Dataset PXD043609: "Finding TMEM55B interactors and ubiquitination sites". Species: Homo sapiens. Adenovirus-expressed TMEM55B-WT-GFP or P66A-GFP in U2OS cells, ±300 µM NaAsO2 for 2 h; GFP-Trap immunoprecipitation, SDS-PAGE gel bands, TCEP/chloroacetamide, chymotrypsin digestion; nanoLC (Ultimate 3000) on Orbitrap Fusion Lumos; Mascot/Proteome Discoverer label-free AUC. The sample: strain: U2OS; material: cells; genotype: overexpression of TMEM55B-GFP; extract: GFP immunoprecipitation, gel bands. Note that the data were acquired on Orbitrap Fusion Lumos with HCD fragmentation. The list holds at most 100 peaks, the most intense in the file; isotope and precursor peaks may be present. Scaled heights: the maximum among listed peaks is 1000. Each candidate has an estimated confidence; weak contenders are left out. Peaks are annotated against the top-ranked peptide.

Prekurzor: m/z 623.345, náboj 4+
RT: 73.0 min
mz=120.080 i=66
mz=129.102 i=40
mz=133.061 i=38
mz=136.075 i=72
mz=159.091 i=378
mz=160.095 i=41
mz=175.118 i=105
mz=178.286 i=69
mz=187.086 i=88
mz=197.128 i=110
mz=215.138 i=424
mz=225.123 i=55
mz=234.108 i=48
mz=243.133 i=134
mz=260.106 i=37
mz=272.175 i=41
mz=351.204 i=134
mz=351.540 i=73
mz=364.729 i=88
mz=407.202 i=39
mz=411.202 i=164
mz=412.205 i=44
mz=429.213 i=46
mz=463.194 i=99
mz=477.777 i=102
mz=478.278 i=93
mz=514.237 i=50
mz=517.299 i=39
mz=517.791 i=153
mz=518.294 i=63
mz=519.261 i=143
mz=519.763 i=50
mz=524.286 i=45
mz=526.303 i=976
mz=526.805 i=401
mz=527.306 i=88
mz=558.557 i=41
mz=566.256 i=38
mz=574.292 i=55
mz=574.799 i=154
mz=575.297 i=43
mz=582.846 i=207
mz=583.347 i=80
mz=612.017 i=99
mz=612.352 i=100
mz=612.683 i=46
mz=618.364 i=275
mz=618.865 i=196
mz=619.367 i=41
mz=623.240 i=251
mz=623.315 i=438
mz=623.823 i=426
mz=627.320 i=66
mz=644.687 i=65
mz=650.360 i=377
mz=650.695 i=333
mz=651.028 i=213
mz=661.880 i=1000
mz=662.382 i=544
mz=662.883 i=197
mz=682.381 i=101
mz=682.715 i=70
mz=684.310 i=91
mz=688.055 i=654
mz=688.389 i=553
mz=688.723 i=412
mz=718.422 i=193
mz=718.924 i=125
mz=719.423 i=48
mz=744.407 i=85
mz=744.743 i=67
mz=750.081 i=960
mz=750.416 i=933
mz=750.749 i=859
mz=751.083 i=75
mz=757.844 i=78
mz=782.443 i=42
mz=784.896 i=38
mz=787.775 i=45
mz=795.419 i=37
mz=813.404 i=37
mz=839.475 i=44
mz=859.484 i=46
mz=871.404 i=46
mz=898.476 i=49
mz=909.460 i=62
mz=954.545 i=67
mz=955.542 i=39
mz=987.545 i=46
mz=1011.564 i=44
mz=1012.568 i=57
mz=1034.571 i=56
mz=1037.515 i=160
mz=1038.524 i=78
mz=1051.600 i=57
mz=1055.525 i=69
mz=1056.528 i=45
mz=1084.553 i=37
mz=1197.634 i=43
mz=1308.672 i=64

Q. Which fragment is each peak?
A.
| m/z | ion |
|---|---|
| 661.880 | y12^2 |
| 526.303 | y9^2 |
| 750.081 | y19^3 |
| 750.416 | y19^3 M+1 |
| 750.749 | y19^3 M+2 |
| 688.055 | y18^3 |
| 688.389 | y18^3 M+1 |
| 662.382 | y12^2 M+1 |
| 215.138 | a2 |
| 688.723 | y18^3 M+2 |
| 526.805 | y9^2 M+1 |
| 159.091 | imm(W) |
| 650.360 | y17^3 |
| 650.695 | y17^3 M+1 |
| 618.364 | y11^2 |
| 651.028 | y17^3 M+2 |
| 582.846 | y10^2 |
| 662.883 | y12^2 M+2 |
| 618.865 | y11^2 M+1 |
| 718.422 | y13^2 |
| 411.202 | b3-18 |
| 1037.515 | b8-18 |
| 517.791 | y9-17^2 |
| 519.261 | b8-18^2 |
| 351.204 | y9^3 |
| 243.133 | b2 |
| 718.924 | y13^2 M+1 |
| 175.118 | y1 |
| 477.777 | y8^2 |
| 612.352 | y16^3 M+1 |
| 612.017 | y16^3 |
| 478.278 | y8^2 M+1 |
| 364.729 | y6^2 |
| 527.306 | y9^2 M+2 |
| 583.347 | y10^2 M+1 |
| 1038.524 | b8-18 M+1 |
| 751.083 | y19^3 M+3 |
| 351.540 | y9^3 M+1 |
| 1055.525 | b8 |
| 954.545 | y8 |
| 1308.672 | b11-18 |
| 518.294 | y9-17^2 M+1 |
| 909.460 | b7-18 |
| 1051.600 | y9 |
| 1034.571 | y9-17 |
| 225.123 | b2-18 |
| 519.763 | b8-18^2 M+1 |
| 514.237 | DRNQ internal |
| 719.423 | y13^2 M+2 |
| 429.213 | b3 |
| 612.683 | y16^3 M+2 |
| 787.775 | y20^3 |
| 524.286 | b4-18 |
| 1056.528 | b8 M+1 |
| 412.205 | b3-18 M+1 |
| 839.475 | y15^2 |
| 782.443 | y14^2 |
| 619.367 | y11^2 M+2 |
| 160.095 | imm(W) M+1 |
| 955.542 | y8 M+1 |
| 517.299 | y9-18^2 |
| 795.419 | b6-18 |

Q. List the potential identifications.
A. ELWLDRNQLSALPPELGNLRR - almost certain, 99%

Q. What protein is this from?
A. Protein scribble homolog (SCRIB, Q14160), residues 201 to 221.

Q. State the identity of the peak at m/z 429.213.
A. m/z 429.213 is assigned as b3, that is, the first 3 residues (ELW), charge 1+.